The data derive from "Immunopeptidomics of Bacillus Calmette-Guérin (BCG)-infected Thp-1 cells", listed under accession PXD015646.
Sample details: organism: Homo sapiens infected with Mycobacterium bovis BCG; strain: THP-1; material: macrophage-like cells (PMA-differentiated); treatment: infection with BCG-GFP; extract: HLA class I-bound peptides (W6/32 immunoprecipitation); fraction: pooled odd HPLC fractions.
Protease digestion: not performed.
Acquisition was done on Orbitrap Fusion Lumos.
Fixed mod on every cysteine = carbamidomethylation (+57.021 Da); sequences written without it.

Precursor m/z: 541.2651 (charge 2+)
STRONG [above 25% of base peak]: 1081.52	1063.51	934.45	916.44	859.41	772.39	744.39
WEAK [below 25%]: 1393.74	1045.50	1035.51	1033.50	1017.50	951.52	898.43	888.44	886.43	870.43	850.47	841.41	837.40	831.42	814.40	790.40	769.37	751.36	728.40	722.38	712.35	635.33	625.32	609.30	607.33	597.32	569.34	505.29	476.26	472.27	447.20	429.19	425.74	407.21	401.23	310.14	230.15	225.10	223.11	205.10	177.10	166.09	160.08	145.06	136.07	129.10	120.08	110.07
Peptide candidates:
* FPRAYHSGF	almost certain, 99%
PTMs: none; Error: +1.4 ppm; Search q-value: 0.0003; Measured neutral mass: 1080.516 Da; Residues whose order the peaks leave open: none
Peak identities:
mz,ion
1081.52,parent
744.39,a6
772.39,b6
859.41,b7
916.44,b8
934.45,y8
898.43,b8-H2O
635.33,b5
831.42,a7
841.41,b7-H2O
166.09,y1
120.08,imm F
110.07,imm H
607.33,a5
223.11,y2
310.14,y3
447.20,y4
888.44,a8
625.32,internal-PRAYH
837.40,y7
145.06,internal-SG
136.07,imm Y
712.35,internal-PRAYHS
472.27,b4
429.19,y4-H2O
225.10,internal-HS
401.23,b3